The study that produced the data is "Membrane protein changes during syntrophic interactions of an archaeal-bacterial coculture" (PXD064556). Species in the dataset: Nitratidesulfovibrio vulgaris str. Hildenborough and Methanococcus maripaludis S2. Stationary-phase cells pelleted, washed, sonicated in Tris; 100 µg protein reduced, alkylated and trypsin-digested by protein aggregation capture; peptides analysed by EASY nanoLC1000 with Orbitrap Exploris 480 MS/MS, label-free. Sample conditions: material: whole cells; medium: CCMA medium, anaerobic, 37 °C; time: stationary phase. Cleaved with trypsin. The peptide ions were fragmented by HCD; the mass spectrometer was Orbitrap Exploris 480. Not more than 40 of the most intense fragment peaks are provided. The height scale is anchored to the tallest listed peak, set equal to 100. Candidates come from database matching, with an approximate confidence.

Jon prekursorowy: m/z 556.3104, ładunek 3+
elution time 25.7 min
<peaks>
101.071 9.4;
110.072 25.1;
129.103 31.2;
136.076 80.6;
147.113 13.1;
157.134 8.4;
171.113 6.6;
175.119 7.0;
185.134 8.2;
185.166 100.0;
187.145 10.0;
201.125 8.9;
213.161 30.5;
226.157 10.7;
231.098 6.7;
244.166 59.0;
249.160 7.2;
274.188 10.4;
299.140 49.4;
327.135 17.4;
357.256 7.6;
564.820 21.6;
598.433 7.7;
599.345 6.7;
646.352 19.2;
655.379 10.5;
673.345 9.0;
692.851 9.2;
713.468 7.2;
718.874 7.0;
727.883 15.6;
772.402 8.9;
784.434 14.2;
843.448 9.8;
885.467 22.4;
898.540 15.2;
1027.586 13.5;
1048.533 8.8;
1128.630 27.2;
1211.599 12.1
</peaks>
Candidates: {"VIYYTENADLKIPK": 0.99}
Calculated monoisotopic mass: 1665.8978 Da
Precursor error: +6.9 ppm
Share of listed intensity explained: 73%
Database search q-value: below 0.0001
Protein: ABC transporter ATP binding protein family member (MMP0167, Q6M0V1)
Position in protein: 255-268
Residues whose order the peaks leave open: N7-D9, L10-K11
Fragment assignments: 129.10 is y1-H2O; 136.08 is immonium Y; 147.11 is y1; 185.17 is a2; 213.16 is b2; 226.16 is y2-H2O; 231.10 is internal TE; 244.17 is y2; 299.14 is internal YY-CO; 327.14 is internal YY; 357.26 is y3; 564.82 is y10^2+; 598.43 is y5; 646.35 is y11^2+; 718.87 is y12-H2O^2+; 727.88 is y12^2+; 784.43 is y13^2+; 898.54 is y8; 1027.59 is y9; 1128.63 is y10